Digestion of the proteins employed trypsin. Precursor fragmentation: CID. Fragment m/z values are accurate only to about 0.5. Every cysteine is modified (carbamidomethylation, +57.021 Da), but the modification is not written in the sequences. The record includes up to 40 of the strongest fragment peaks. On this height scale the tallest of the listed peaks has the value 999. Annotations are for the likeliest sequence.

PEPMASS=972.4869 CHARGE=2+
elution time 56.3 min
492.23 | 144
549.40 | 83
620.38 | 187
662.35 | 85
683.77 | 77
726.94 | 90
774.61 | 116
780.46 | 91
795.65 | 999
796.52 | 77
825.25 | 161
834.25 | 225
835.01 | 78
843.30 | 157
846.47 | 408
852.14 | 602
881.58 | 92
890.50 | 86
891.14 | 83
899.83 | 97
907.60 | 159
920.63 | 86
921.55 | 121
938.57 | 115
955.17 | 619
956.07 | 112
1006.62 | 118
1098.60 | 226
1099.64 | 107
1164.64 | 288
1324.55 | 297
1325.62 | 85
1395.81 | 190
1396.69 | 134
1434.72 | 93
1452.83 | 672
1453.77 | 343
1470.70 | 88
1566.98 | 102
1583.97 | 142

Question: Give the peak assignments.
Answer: y6 (662.35); y8 +PS (846.47); y9 +C (1006.62); y11 +GT (1164.64); y12 +C (1324.55); y13 +A (1395.81); y14 +G (1452.83); y15^2 +H (795.65); y16^2 +L (852.14); b4 (492.23); b5 +G (549.40); b6 +A (620.38); b7 +C (780.46); b9 +GT (938.57); b10 +C (1098.60); b14 (1470.70); b15 +I (1583.97); y14-H2O (1434.72); b9-H2O (920.63); b9-NH3 (921.55); y14^2 or b14-H2O^2 (726.94); b10 iso1 (1099.64); y12 iso1 (1325.62); y13 iso1 (1396.69); y14 iso1 (1453.77)

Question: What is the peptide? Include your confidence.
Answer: LQLHGACGTCPSSTITLK
Confidence: 0.99

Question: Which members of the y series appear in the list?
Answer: y6, y8, y9, y11, y12, y13, y14, y15 and y16.

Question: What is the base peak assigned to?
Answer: That peak, m/z 795.65, is y15^2: the last 15 residues (HGACGTCPSSTITLK), charge 2+.